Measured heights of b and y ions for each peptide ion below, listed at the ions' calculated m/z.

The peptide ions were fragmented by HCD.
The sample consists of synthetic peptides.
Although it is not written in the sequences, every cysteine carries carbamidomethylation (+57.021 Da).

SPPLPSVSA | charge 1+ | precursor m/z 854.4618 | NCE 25
177.087; 1 "y2+"
185.092; 5 "b2+"
276.155; 1 "y3+"
282.145; 12 "b3+"
363.187; 1 "y4+"
395.229; 29 "b4+"
460.240; 100 "y5+"
492.282; 3 "b5+"
573.324; 1 "y6+"
579.314; 4 "b6+"
670.377; 21 "y7+"
678.382; 37 "b7+"
765.414; 11 "b8+"
767.430; 13 "y8+"

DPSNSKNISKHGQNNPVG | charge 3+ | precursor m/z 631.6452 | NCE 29
175.108; 1 "y2+"
213.087; 5 "b2+"
272.160; 27 "y3+"
300.119; 3 "b3+"
386.203; 1 "y4+"
414.162; 2 "b4+"
428.712; 1 "b8++"
472.228; 1 "b9++"
501.194; 1 "b5+"
575.802; 1 "y11++"
604.805; 2 "b11++"
629.289; 1 "b6+"
633.315; 1 "b12++"
697.345; 6 "b13++"
740.387; 2 "y14++"
743.332; 2 "b7+"
754.366; 32 "b14++"
797.408; 3 "y15++"
811.388; 100 "b15++"
822.385; 1 "y8+"
840.924; 5 "y16++"
856.416; 2 "b8+"
943.448; 1 "b9+"
1071.543; 1 "b10+"

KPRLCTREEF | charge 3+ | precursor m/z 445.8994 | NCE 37
166.086; 7 "y1+"
378.713; 1 "b6++"
521.285; 1 "b8++"
555.772; 3 "y8++"
580.273; 1 "y4+"
585.806; 1 "b9++"
604.298; 100 "y9++"
681.320; 2 "y5+"
841.351; 4 "y6+"
954.435; 9 "y7+"

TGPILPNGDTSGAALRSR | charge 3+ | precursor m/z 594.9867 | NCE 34
159.076; 3 "b2+"
175.119; 6 "y1+"
256.129; 5 "b3+"
262.151; 1 "y2+"
369.213; 5 "b4+"
459.759; 8 "y9++"
482.297; 3 "b5+"
545.784; 2 "y11++"
602.805; 3 "y12++"
651.331; 100 "y13++"
707.873; 24 "y14++"
764.416; 5 "y15++"
812.942; 3 "y16++"

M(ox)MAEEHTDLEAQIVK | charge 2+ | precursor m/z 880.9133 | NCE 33
147.113; 73 "y1+"
246.181; 100 "y2+"
279.083; 70 "b2+"
350.120; 71 "b3+"
359.265; 36 "y3+"
479.163; 31 "b4+"
487.324; 12 "y4+"
537.715; 17 "b9++"
558.361; 36 "y5+"
577.314; 23 "y10++"
602.236; 72 "b10++"
608.205; 12 "b5+"
637.755; 55 "b11++"
641.836; 13 "y11++"
687.404; 21 "y6+"
701.784; 38 "b12++"
706.357; 13 "y12++"
741.875; 41 "y13++"
745.264; 19 "b6+"
758.326; 11 "b13++"
800.488; 29 "y7+"
807.396; 21 "y14++"
846.312; 8 "b7+"
915.515; 32 "y8+"
961.339; 20 "b8+"
1016.562; 69 "y9+"
1074.423; 24 "b9+"
1153.621; 70 "y10+"
1203.466; 36 "b10+"
1274.503; 51 "b11+"
1282.664; 22 "y11+"
1402.561; 55 "b12+"
1411.706; 28 "y12+"
1482.743; 18 "y13+"
1515.645; 17 "b13+"

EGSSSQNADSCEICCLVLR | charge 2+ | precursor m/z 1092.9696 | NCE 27
175.119; 29 "y1+"
274.103; 2 "b3+"
288.203; 49 "y2+"
387.271; 36 "y3+"
448.167; 3 "b5+"
500.355; 14 "y4+"
576.226; 9 "b6+"
660.386; 27 "y5+"
690.269; 9 "b7+"
761.306; 11 "b8+"
820.417; 100 "y6+"
869.389; 6 "y14++"
876.333; 13 "b9+"
912.906; 10 "y15++"
933.501; 41 "y7+"
956.422; 3 "y16++"
963.365; 3 "b10+"
999.938; 7 "y17++"
1028.448; 3 "y18++"
1062.543; 31 "y8+"
1123.396; 3 "b11+"
1222.574; 41 "y9+"
1252.438; 4 "b12+"
1309.606; 69 "y10+"
1365.522; 10 "b13+"
1424.633; 86 "y11+"
1495.670; 58 "y12+"
1609.713; 58 "y13+"
1737.772; 8 "y14+"
1824.804; 3 "y15+"

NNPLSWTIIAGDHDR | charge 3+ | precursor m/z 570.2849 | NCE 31
175.119; 24 "y1+"
214.106; 4 "y3++"
229.093; 37 "b2+"
290.146; 3 "y2+"
300.130; 5 "y5++"
326.146; 6 "b3+"
335.649; 12 "y6++"
392.191; 19 "y7++"
427.205; 34 "y3+"
448.733; 6 "y8++"
499.257; 12 "y9++"
542.232; 7 "y4+"
592.296; 12 "y10++"
599.253; 68 "y5+"
635.812; 26 "y11++"
670.290; 100 "y6+"
692.354; 8 "y12++"
740.881; 36 "y13++"
783.374; 85 "y7+"
813.389; 3 "b7+"
896.458; 33 "y8+"
997.506; 41 "y9+"
1183.585; 13 "y10+"
1270.617; 25 "y11+"

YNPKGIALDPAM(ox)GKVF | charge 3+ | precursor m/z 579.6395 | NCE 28
166.086; 15 "y1+"
265.155; 4 "y2+"
278.114; 24 "b2+"
299.157; 1 "y5++"
334.675; 1 "y6++"
372.706; 2 "b7++"
383.202; 100 "y7++"
393.250; 1 "y3+"
429.248; 1 "b8++"
440.715; 11 "y8++"
450.271; 8 "y4+"
486.761; 5 "b9++"
497.257; 1 "y9++"
503.261; 4 "b4+"
535.287; 3 "b10++"
560.283; 2 "b5+"
570.806; 2 "b11++"
597.307; 16 "y5+"
668.344; 10 "y6+"
673.367; 6 "b6+"
681.876; 1 "y13++"
730.403; 14 "y14++"
736.882; 1 "b14++"
744.404; 13 "b7+"
765.396; 34 "y7+"
786.416; 5 "b15++"
787.424; 1 "y15++"
857.488; 5 "b8+"
880.423; 7 "y8+"
972.515; 27 "b9+"
993.507; 1 "y9+"
1064.544; 1 "y10+"
1069.568; 1 "b10+"
1140.605; 1 "b11+"
1234.650; 1 "y12+"

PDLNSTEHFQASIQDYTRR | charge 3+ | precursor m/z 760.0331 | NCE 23
175.119; 10 "y1+"
213.087; 58 "b2+"
298.169; 22 "y4++"
326.171; 31 "b3+"
440.214; 21 "b4+"
527.246; 10 "b5+"
619.318; 11 "y10++"
628.294; 5 "b6+"
692.852; 22 "y11++"
757.336; 7 "b7+"
761.381; 43 "y12++"
825.903; 36 "y13++"
876.427; 51 "y14++"
894.395; 6 "b8+"
919.943; 79 "y15++"
976.964; 100 "y16++"
1033.506; 59 "y17++"
1052.490; 10 "b18++"
1091.020; 37 "y18++"
1683.761; 4 "b15+"

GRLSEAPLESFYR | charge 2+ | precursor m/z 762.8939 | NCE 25
175.119; 58 "y1+"
214.130; 45 "b2+"
338.182; 7 "y2+"
485.251; 8 "y3+"
543.289; 72 "b5+"
556.275; 6 "y9++"
572.283; 98 "y4+"
614.326; 35 "b6+"
734.383; 9 "y12++"
911.462; 86 "y7+"
953.505; 100 "b9+"
982.499; 83 "y8+"
1040.537; 9 "b10+"
1111.542; 11 "y9+"
1187.605; 30 "b11+"
1198.574; 38 "y10+"
1311.658; 51 "y11+"
1350.669; 36 "b12+"

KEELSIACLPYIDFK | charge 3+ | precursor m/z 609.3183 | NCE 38
147.113; 38 "y1+"
258.145; 14 "b2+"
294.181; 57 "y2+"
387.187; 7 "b3+"
391.708; 15 "y6++"
409.208; 42 "y3+"
500.271; 11 "b4+"
522.292; 30 "y4+"
587.304; 33 "b5+"
685.356; 21 "y5+"
700.388; 39 "b6+"
771.425; 40 "b7+"
782.408; 100 "y6+"
931.455; 20 "b8+"
1044.539; 8 "b9+"

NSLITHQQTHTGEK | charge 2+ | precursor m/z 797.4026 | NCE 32
147.113; 14 "y1+"
202.082; 45 "b2+"
276.155; 3 "y2+"
315.166; 100 "b3+"
333.177; 25 "y3+"
428.250; 14 "b4+"
434.225; 39 "y4+"
512.265; 1 "b9++"
529.298; 5 "b5+"
533.257; 18 "y9++"
571.283; 23 "y5+"
580.794; 2 "b10++"
583.781; 19 "y10++"
631.318; 13 "b11++"
640.323; 15 "y11++"
659.829; 3 "b12++"
666.357; 9 "b6+"
672.331; 21 "y6+"
696.865; 14 "y12++"
724.350; 14 "b13++"
740.381; 9 "y13++"
794.416; 9 "b7+"
800.390; 17 "y7+"
922.474; 7 "b8+"
928.448; 31 "y8+"
1023.522; 6 "b9+"
1065.507; 36 "y9+"
1160.581; 5 "b10+"
1166.555; 65 "y10+"
1261.628; 6 "b11+"
1279.639; 21 "y11+"
1392.723; 2 "y12+"

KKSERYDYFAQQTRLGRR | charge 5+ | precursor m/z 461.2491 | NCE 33
129.102; 92 "b2++"
130.085; 1 "y3+++"
175.119; 72 "y1+"
251.166; 2 "y4++"
253.496; 2 "y6+++"
257.197; 3 "b2+"
296.182; 3 "y7+++"
338.869; 4 "y8+++"
362.548; 14 "y9+++"
379.741; 13 "y6++"
411.571; 19 "y10+++"
443.770; 36 "y7++"
454.235; 21 "b7++"
465.925; 9 "y11+++"
504.267; 6 "y12+++"
507.799; 55 "y8++"
535.767; 46 "b8++"
543.318; 100 "y9++"
609.301; 14 "b9++"
610.655; 4 "y14+++"
616.852; 36 "y10++"
644.820; 8 "b10++"
653.670; 10 "y15+++"
682.680; 78 "y16+++"
698.384; 14 "y11++"
755.897; 2 "y12++"
837.429; 2 "y13++"